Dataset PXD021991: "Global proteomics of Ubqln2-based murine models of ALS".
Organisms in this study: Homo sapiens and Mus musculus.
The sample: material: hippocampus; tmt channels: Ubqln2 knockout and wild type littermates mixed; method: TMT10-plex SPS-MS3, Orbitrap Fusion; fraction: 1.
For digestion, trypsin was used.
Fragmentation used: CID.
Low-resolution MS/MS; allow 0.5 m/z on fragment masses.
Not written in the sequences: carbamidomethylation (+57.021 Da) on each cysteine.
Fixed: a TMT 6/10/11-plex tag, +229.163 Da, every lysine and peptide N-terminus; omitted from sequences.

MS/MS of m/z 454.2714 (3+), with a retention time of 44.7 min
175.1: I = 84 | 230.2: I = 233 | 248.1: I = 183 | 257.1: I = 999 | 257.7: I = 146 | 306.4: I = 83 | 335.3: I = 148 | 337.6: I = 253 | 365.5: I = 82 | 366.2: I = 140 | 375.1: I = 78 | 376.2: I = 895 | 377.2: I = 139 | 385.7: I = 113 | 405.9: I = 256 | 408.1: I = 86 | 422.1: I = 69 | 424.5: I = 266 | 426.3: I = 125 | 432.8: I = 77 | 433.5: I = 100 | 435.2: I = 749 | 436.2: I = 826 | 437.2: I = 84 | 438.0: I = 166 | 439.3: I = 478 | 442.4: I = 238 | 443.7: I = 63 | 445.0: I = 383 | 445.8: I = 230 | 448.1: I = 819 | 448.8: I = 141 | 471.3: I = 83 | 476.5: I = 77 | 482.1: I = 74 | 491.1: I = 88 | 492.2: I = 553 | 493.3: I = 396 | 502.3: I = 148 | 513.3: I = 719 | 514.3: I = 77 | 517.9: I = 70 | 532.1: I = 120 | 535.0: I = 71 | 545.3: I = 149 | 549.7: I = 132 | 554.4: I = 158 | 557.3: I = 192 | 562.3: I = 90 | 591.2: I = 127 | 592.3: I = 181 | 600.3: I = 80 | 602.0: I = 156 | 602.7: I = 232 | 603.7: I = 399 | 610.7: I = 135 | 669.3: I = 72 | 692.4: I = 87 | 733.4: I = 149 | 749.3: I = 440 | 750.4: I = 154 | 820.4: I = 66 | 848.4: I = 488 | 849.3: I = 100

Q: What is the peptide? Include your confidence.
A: FDVTGVHK 0.99

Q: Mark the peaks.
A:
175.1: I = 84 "none" | 230.2: I = 233 "none" | 248.1: I = 183 "none" | 257.1: I = 999 "y2(2+)" | 257.7: I = 146 "none" | 306.4: I = 83 "none" | 335.3: I = 148 "y4(2+)" | 337.6: I = 253 "b4-H2O(2+)" | 365.5: I = 82 "none" | 366.2: I = 140 "b5-H2O(2+)" | 375.1: I = 78 "b5(2+)" | 376.2: I = 895 "y1" | 377.2: I = 139 "none" | 385.7: I = 113 "y5(2+)" | 405.9: I = 256 "none" | 408.1: I = 86 "none" | 422.1: I = 69 "none" | 424.5: I = 266 "none" | 426.3: I = 125 "none" | 432.8: I = 77 "none" | 433.5: I = 100 "none" | 435.2: I = 749 "y6(2+)" | 436.2: I = 826 "none" | 437.2: I = 84 "none" | 438.0: I = 166 "none" | 439.3: I = 478 "none" | 442.4: I = 238 "none" | 443.7: I = 63 "none" | 445.0: I = 383 "none" | 445.8: I = 230 "none" | 448.1: I = 819 "parent-H2O(3+)" | 448.8: I = 141 "none" | 471.3: I = 83 "none" | 476.5: I = 77 "none" | 482.1: I = 74 "none" | 491.1: I = 88 "none" | 492.2: I = 553 "b2" | 493.3: I = 396 "none" | 502.3: I = 148 "none" | 513.3: I = 719 "y2" | 514.3: I = 77 "y2 isotope" | 517.9: I = 70 "none" | 532.1: I = 120 "none" | 535.0: I = 71 "none" | 545.3: I = 149 "none" | 549.7: I = 132 "none" | 554.4: I = 158 "none" | 557.3: I = 192 "none" | 562.3: I = 90 "none" | 591.2: I = 127 "b3" | 592.3: I = 181 "none" | 600.3: I = 80 "none" | 602.0: I = 156 "none" | 602.7: I = 232 "none" | 603.7: I = 399 "none" | 610.7: I = 135 "none" | 669.3: I = 72 "y4" | 692.4: I = 87 "b4" | 733.4: I = 149 "none" | 749.3: I = 440 "b5" | 750.4: I = 154 "b5 isotope" | 820.4: I = 66 "none" | 848.4: I = 488 "b6" | 849.3: I = 100 "b6 isotope"

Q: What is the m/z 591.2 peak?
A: m/z 591.2 represents b3, namely the first 3 residues (FDV), charge 1+.